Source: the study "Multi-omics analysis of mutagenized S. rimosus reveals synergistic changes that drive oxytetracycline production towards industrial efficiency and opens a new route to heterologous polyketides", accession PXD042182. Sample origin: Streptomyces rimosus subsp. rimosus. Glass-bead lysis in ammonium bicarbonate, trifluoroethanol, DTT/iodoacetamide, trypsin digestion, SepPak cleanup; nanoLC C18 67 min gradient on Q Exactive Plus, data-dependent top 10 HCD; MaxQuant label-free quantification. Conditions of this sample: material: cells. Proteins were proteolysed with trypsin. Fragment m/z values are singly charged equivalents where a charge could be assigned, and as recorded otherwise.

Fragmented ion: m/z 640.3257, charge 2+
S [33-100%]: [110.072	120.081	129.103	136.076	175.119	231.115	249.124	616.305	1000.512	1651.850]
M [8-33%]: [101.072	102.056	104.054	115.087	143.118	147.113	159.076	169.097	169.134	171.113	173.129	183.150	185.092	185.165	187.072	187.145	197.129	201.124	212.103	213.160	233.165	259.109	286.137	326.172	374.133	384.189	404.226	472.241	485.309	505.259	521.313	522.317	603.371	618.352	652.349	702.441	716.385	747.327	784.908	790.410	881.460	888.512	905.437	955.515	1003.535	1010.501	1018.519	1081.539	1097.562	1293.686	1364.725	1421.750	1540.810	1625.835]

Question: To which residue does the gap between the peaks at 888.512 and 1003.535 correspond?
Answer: They sit 115.023 apart, and that matches aspartate (D) (residue mass 115.027).

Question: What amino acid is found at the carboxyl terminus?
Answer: Lysine (K).

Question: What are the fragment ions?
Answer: 147.113 (y1 +K), 603.371 (y5), 702.441 (y6 +V), 888.512 (y8 +GE), 1003.535 (y9 +D), 129.103 (y1-H2O), 259.109 (b2-H2O), 374.133 (b3-H2O), 102.056 (a1), 249.124 (a2), 120.081 (immonium F)

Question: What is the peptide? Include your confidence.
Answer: EFDGEVTELLK, 99%

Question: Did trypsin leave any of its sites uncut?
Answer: No, none.

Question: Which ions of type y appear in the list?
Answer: y1, y5, y6, y8 and y9.

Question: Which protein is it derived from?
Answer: HTH-type transcriptional repressor KstR2 (kstR6, A0ABY3Z3M8), residues 126 to 136.